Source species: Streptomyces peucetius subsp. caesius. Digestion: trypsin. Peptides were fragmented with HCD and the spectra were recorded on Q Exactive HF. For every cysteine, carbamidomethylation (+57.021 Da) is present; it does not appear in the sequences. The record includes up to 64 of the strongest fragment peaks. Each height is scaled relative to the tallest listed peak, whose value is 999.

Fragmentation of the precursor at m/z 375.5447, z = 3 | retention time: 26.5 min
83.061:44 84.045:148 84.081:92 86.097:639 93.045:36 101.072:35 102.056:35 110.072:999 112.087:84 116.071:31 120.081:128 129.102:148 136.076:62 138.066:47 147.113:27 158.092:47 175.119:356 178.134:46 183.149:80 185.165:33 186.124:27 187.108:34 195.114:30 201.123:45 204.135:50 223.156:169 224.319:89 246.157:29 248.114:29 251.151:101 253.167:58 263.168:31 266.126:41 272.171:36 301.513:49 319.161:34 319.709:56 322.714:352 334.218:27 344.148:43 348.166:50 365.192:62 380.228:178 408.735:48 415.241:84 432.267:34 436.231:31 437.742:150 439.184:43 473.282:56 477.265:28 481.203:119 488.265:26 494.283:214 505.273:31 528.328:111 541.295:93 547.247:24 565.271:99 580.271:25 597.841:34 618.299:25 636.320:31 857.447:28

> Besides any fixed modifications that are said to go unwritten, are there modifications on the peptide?
None to report.

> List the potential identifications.
HLDDVLTRR
Assignment confidence: 0.99
Next best: none in contention

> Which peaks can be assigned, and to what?
175.119: y(1) | 432.267: y(3) | 322.714: y(5)^2+ | 380.228: y(6)^2+ | 437.742: y(7)^2+ | 494.283: y(8)^2+ | 251.151: b(2) | 481.203: b(4) | 580.271: b(5) | 158.092: y(1)-NH3 | 415.241: y(3)-NH3 | 528.328: y(4)-NH3 | 857.447: y(7)-NH3 | 348.166: b(3)-H2O | 223.156: a(2) | 344.148: internal-LDD | 86.097: L/I immonium | 110.072: H immonium | 112.087: R-NH3 immonium

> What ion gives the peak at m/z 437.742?
The peak at m/z 437.742 comes from y(7)^2+, that is, the last 7 residues (DDVLTRR), charge 2+.

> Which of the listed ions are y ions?
y1, y3, y5, y6, y7 and y8.

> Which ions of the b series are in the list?
b2, b4 and b5.